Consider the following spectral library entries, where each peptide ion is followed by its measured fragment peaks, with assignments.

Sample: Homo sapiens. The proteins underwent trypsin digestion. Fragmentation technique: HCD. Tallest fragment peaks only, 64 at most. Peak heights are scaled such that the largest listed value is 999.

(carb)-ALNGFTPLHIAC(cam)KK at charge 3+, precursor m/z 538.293
(115.0506 416) b1+;(118.0864 120);(120.0813 701) immonium F;(129.0544 117);(129.1025 999) y1-H2O+;(130.0648 135);(130.0867 249) y1-NH3+;(136.0759 269);(141.1017 114);(144.0762 52) int NG-CO;
(147.1131 312) y1+;(157.0968 108);(157.1337 661) int IA-CO;(159.0918 490);(167.0553 154);(171.1124 63) int TP-CO;(172.0720 223) int NG;(173.1289 65);(175.1071 156);(175.1193 141);
(177.1021 180) int GF-CO;(183.1131 209);(183.1489 72);(185.1279 147) int IA;(185.1647 253);(199.1081 61) int TP;(200.1391 130) a2+;(205.0972 231) int GF;(228.1344 345) b2+;(249.1238 110) int FT;
(251.1503 124) int LH;(274.1184 183);(275.2078 183) y2+;(289.1337 125) int C(cam)K;(299.0614 329);(301.0587 317);(302.1143 70);(319.1401 254) int NGF;(348.2041 153) int PLH;(378.7132 188) y6++;
(387.2048 114);(403.1600 58);(417.0362 70);(435.2423 157) y3+;(461.2886 51) int PLHI;(483.7794 435) y8++;(506.2762 385) y4+;(532.3264 124) int PLHIA;(534.3057 310) y9++;(619.3587 228) y5+;
(636.3551 134) y11++;(676.3543 74);(684.8665 57) y12-NH3++;(685.3625 155);(693.3680 68) y12++;(756.4165 320) y6+;(781.3884 149);(820.4596 130);(869.5048 60) y7+;(910.4337 58);
(917.4841 64);(966.5525 676) y8+;(988.5333 54);(1067.6099 139) y9+
Conf.: 99%

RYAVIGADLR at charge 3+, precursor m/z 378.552
(101.0709 96) int GA-CO;(110.0711 19);(112.0866 17) immonium R-NH3;(120.0806 125);(128.1069 14);(129.0653 46) int GA;(129.1015 49);(130.0856 39);(133.1264 17);(136.0750 175) immonium Y;
(137.1156 14);(147.1117 17);(155.1264 20);(157.1079 46) y1-H2O+;(157.1325 20);(158.0916 60) y1-NH3+;(162.0897 15);(169.1323 41);(171.1123 17) int AV;(175.1181 153) y1+;
(185.1274 17);(193.0968 16);(197.1277 16);(201.1224 19);(207.1115 77);(217.1356 41);(226.1640 17);(230.0756 20);(233.1265 13);(235.1423 15);
(239.1137 13);(244.0907 41) int GAD;(253.1613 12);(264.2197 13);(271.1746 62) y2-NH3+;(275.1479 17);(288.2014 770) y2+;(319.1041 44);(320.1699 47) b2+;(321.1687 15);
(357.1793 13);(363.2102 135) a3+;(364.4766 12);(386.2036 17) y3-NH3+;(391.2058 369) b3+;(403.2277 149) y3+;(425.6588 14);(445.2555 21);(462.2798 578) a4+;(463.3492 14);
(469.1805 18);(474.2622 71) y4+;(490.2750 999) b4+;(509.3510 20);(514.2537 16) y5-NH3+;(525.3300 16);(531.2860 779) y5+;(575.3620 63) a5+;(603.3541 45) b5+;(619.5607 14);
(633.3741 14);(640.3569 184);(644.3698 97) y6+;(660.3791 54) b6+
Conf.: 99%

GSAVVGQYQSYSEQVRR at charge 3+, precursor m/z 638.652
(129.1021 85);(133.0432 102);(136.0758 138) immonium Y;(141.1025 46);(143.1181 72) int AV-CO;(145.0608 41) b2+;(153.0660 61);(169.0972 43);(171.1131 46) int AV;(171.1493 49);
(173.1287 42);(175.1191 214) y1+;(181.1083 38);(186.0875 103) int GQ;(198.0875 539) b3-H2O+;(209.1035 102);(215.1391 47);(216.0980 98) b3+;(243.1341 86);(252.1345 36);
(269.1609 57);(270.1441 62);(285.1557 63) int VGQ;(287.1715 170) a4+;(292.1292 51) int QY;(297.1561 51) b4-H2O+;(303.2141 338);(315.1667 161) b4+;(320.1357 43);(338.1468 43);
(386.2400 38);(433.2479 266);(481.7741 220);(485.2142 36);(570.3364 45);(576.3115 102);(576.7913 57) y9++;(614.2583 99);(658.3228 150) y10++;(683.2783 107);
(701.2885 160);(722.3502 75) y11++;(739.3741 141);(742.3470 41) y12-NH3++;(750.8629 965) y12++;(757.3951 74) y6-NH3+;(768.4369 148);(791.3920 37) y13-H2O++;(791.8843 52) y13-NH3++;(796.3642 65);
(800.3970 999) y13++;(814.3696 65);(849.9306 163) y14++;(865.4885 186);(867.4295 81);(885.4503 95) y15++;(920.4578 43) y7-NH3+;(938.4707 76);(962.5441 76);(1007.4922 109) y8-NH3+;
(1098.4910 47);(1135.5475 49) y9-NH3+;(1298.6079 61) y10-NH3+;(1443.6746 40)
Conf.: 99%

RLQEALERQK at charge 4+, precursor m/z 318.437
(101.0716 191) immonium Q;(102.0555 275) immonium E;(110.0718 240);(112.0874 316) immonium R-NH3;(115.0870 90);(120.0812 195);(121.6028 353);(129.0662 78);(129.1026 698) y1-H2O+;(130.0502 116);
(130.0866 380) y1-NH3+;(136.0760 166);(147.1131 515) y1+;(155.0819 141);(157.0972 110);(157.1087 305);(157.1337 308);(166.0618 78);(173.0924 124);(174.1353 457);
(183.1495 101);(195.0766 120);(199.6298 89) b3++;(211.1444 141);(213.0874 96);(225.1713 138);(228.1342 108);(234.1456 78);(237.1350 238);(241.0820 111);
(242.1978 416) a2+;(251.1502 99);(251.6293 80);(258.1450 161) y2-NH3+;(269.1246 82);(270.1928 999) b2+;(271.6558 137) y4-H2O++;(280.6613 162) y4++;(286.1503 120) int ER;(287.2193 498);
(303.1778 88);(310.1765 112);(337.2036 480) y5++;(350.2179 98);(372.7223 338) y6++;(381.2161 172);(387.1876 151);(398.2518 288) b3+;(420.2256 75);(428.2383 294) y7-H2O++;
(431.2732 250) y3+;(432.2207 129);(483.7546 120);(492.7602 76) y8-NH3++;(525.2796 123);(527.2952 129) b4+;(535.2492 141);(537.3046 474);(542.3053 127) y4-H2O+;(543.2906 226) y4-NH3+;
(545.3054 101);(560.3160 512) y4+;(656.3752 75) y5-NH3+;(673.4005 179) y5+
Conf.: 99%